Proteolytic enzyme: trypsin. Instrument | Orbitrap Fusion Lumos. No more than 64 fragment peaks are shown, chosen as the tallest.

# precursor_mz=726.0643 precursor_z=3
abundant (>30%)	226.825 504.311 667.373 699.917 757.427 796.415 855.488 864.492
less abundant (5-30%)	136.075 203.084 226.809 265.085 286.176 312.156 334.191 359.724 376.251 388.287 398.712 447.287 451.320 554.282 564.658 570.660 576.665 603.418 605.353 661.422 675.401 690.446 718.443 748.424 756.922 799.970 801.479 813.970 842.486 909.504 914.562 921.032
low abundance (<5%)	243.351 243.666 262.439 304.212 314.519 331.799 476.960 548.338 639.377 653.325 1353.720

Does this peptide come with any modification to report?
Yes. Modification(s): a TMTpro tag on the N-terminus and a TMTpro tag on K8.

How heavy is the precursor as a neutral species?
Applying (m/z − 1.00728) × 3 yields 2175.171 Da.

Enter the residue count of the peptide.
15 residues in total.

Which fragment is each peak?
265.085 (y2 +MD); 376.251 (b1 +(+304.21)-A); 447.287 (b2 +A); 504.311 (b3 +G); 667.373 (b4 +Y); 796.415 (b5 +E); 909.504 (b6 +L); 699.917 (b8^2+ +GK(+304.21)); 757.427 (b9^2+ +D); 813.970 (b10^2+ +I); 864.492 (b11^2+ +T); 921.032 (b12^2+ +L); 748.424 (b9-H2O^2+); 855.488 (b11-H2O^2+); 639.377 (a4); 203.084 (AM internal); 286.176 (TLA internal); 548.338 (K(+304.21)D internal); 603.418 (LGK(+304.21) internal); 605.353 (GK(+304.21)D internal); 661.422 (K(+304.21)DI internal); 718.443 (LGK(+304.21)D internal); 136.075 (imm Y)

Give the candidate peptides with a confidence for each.
- (+304.21)-AAGYELGK(+304.21)DITLAMD - high